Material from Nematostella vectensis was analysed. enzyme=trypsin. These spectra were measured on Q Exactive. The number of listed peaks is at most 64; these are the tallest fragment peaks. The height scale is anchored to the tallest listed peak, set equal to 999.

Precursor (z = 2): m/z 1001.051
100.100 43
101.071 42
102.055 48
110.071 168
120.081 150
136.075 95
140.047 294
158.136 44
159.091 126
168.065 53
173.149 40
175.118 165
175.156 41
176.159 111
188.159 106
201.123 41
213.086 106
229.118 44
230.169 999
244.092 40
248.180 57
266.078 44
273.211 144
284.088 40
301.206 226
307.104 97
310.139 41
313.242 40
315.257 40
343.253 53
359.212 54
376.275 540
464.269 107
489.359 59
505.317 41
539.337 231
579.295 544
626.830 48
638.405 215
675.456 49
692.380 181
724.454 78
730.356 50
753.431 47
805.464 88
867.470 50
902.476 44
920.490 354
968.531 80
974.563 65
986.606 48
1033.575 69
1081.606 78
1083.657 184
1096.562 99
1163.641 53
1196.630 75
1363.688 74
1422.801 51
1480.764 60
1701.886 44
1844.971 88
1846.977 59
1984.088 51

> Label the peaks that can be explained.
imm Y: 136.075
int(DL-CO): 201.123
int(DL): 229.118
cleaved tag: 230.169
a1: 273.211
b1: 301.206
y1: 376.275
b2: 464.269
y2: 539.337
b3: 579.295
y3: 638.405
b4: 692.380
y4: 753.431
b5: 805.464
y5: 867.470
b6-H2O: 902.476
b6: 920.490
y6: 968.531
b7: 1033.575
y7: 1081.606
y8: 1196.630
b10: 1363.688
y10: 1422.801

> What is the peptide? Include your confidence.
1. (tmt)-AYDLLDITNDVYK(tmt): 0.99

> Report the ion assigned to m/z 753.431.
What appears at m/z 753.431 is y4, namely the last 4 residues (DVYK), charge 1+.

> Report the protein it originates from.
Syntaxin binding protein 1 (NEMVEDRAFT_v1g98056, A7RYS1), residues 222 to 234.

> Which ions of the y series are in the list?
y1, y2, y3, y4, y5, y6, y7, y8 and y10.

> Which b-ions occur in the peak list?
b1, b2, b3, b4, b5, b6, b7 and b10.